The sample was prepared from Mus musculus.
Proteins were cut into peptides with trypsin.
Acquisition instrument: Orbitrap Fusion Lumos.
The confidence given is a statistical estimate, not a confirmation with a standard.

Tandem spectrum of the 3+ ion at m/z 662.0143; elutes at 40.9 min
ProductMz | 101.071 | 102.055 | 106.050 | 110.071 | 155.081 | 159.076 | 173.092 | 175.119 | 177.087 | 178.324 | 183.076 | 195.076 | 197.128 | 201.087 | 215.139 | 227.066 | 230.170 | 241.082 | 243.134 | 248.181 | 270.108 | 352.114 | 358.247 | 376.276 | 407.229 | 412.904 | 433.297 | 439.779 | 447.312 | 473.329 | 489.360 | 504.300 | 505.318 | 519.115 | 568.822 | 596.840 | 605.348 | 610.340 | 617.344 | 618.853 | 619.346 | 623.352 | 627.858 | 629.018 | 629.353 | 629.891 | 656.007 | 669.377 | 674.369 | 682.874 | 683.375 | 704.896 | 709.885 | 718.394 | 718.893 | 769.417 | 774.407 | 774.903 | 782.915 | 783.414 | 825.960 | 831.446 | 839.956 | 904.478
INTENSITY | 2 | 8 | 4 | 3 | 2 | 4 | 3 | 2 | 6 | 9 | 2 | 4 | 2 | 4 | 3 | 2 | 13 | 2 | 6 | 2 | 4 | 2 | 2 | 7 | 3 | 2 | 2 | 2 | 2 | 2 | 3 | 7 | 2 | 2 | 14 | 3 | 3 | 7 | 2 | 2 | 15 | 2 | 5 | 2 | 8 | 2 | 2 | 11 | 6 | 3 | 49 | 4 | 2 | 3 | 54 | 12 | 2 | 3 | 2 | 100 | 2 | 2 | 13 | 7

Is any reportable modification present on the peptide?
Yes, it has a TMT 6/10/11-plex tag on the N-terminus and a TMT 6/10/11-plex tag on K2.

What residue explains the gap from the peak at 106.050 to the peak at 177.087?
A gap of 71.037 fits alanine (A), residue mass 71.037.

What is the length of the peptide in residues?
It contains 13 residues.

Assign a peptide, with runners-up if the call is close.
{"[TMT6plex]-QK[TMT6plex]YEETQAELEAS": "very strong, 99%"}

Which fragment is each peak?
101.071 = imm(Q); 102.055 = imm(E); 106.050 = y(1); 159.076 = y(2)-H2O; 173.092 = internal-AE-CO; 177.087 = y(2); 183.076 = internal-AE-H2O; 201.087 = internal-AE; 215.139 = internal-EL-CO; 230.170 = intact tag; 243.134 = internal-EL; 358.247 = b(2)²⁺; 439.779 = b(3)²⁺; 504.300 = b(4)²⁺; 568.822 = b(5)²⁺; 610.340 = b(6)-H2O²⁺; 619.346 = b(6)²⁺; 656.007 = precursor-H2O³⁺; 674.369 = b(7)-H2O²⁺; 683.375 = b(7)²⁺; 709.885 = b(8)-H2O²⁺; 718.893 = b(8)²⁺; 774.407 = b(9)-H2O²⁺; 774.903 = b(9)-NH3²⁺; 783.414 = b(9)²⁺; 831.446 = b(10)-NH3²⁺; 839.956 = b(10)²⁺; 904.478 = b(11)²⁺

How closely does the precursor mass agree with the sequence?
Compared with the calculated m/z (662.0140), the error amounts to +0.4 ppm.

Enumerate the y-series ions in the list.
y1 and y2.